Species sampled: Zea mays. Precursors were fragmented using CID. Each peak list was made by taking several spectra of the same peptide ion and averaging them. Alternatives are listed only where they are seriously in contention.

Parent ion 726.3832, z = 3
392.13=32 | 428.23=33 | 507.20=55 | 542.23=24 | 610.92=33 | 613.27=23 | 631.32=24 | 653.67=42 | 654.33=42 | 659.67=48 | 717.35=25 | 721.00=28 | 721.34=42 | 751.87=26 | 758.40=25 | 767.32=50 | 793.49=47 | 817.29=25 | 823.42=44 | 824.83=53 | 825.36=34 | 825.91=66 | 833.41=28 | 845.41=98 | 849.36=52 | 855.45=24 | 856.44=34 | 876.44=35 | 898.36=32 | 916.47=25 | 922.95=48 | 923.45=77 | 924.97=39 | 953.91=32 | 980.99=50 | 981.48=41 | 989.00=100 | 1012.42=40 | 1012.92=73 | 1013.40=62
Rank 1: TVQVVPHITDEIQDWIQR (prob. 0.90)
Modified residues: none; Elemental formula: C97H153N27O30; Matched intensity: 22%; Backbone bonds with an ion: 5 of 17; Order not fixed by the main ion series: T1-V2, P6-I12, D14-R18
Peak identities: 989.00 y16++, 845.41 y6, 825.91 y13++, 659.67 y16+++, 924.97 y15++, 717.35 y5